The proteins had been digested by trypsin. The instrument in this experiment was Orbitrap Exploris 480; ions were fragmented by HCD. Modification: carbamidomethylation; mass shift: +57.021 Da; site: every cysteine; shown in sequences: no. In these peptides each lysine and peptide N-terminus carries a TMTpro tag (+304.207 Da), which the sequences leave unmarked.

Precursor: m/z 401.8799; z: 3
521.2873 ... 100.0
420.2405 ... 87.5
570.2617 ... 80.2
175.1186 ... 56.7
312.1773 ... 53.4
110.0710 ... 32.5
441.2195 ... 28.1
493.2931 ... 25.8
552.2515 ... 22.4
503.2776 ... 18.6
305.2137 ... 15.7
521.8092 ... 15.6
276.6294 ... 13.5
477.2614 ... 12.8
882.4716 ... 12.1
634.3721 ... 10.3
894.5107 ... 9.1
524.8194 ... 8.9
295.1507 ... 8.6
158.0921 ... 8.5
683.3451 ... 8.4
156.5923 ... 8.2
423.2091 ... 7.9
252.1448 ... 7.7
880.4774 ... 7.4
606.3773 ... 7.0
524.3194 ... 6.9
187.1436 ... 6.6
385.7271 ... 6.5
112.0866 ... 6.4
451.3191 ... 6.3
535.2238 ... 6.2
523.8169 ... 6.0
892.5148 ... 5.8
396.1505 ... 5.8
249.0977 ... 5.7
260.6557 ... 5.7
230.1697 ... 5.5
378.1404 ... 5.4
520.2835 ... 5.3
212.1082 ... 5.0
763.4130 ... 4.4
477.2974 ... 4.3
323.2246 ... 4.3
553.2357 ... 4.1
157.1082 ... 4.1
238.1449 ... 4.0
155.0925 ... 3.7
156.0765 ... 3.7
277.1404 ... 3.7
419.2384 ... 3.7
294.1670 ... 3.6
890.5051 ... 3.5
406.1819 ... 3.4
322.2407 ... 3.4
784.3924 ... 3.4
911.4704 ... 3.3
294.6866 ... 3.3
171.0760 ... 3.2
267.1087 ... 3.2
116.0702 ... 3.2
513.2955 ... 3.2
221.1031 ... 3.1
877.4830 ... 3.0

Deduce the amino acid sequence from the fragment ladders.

The precursor appears at m/z 401.8799 with charge 3+; its neutral mass is 1202.618 Da.

y series read C-terminus first; origin at water plus a proton (19.018):
y1 175.1186: +156.1008 = R
y2 312.1773: +137.0587 = H
y3 441.2195: +129.0422 = E
y4 570.2617: +129.0422 = E
y5 683.3451: +113.0834 = L/I
y6 784.3924: +101.0473 = T
Subtract the last y ion from the whole peptide (MH+): 419.23 = D with the terminal +304.21

Reading the b ions from the N-terminus, with a proton (1.007) as the start:
b1 420.2405: +419.2332 = D with the terminal +304.21
b2 521.2873: +101.0468 = T
b3 634.3721: +113.0848 = L/I
b4 763.4130: +129.0409 = E
MH+ minus water minus the last b ion: 422.20 = a gap that this step does not resolve

The peptide matched here is DTIEEHR; its mass is calculated as 1202.622 Da. Telling L from I takes more than these masses.

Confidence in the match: secure
Marked peaks: b2 at 521.29 | b1 at 420.24 | y4 at 570.26 | y1 at 175.12 | y2 at 312.18 | imm(H) at 110.07 | y3 at 441.22 | a2 at 493.29 | y4-H2O at 552.25 | b2-H2O at 503.28 | cleaved tag at 305.21 | y4-H2O²⁺ at 276.63 | b3 at 634.37 | y2-NH3 at 295.15 | y1-NH3 at 158.09 | y5 at 683.35 | y2²⁺ at 156.59 | y3-H2O at 423.21 | a3 at 606.38 | imm(R-NH3) at 112.09 | internal EEH at 396.15 | internal EH-H2O at 249.10 | internal EEH-H2O at 378.14 | y3-H2O²⁺ at 212.11 | b4 at 763.41 | y4-NH3 at 553.24 | y1-H2O at 157.11 | y2-H2O at 294.17 | y6 at 784.39 | internal EH at 267.11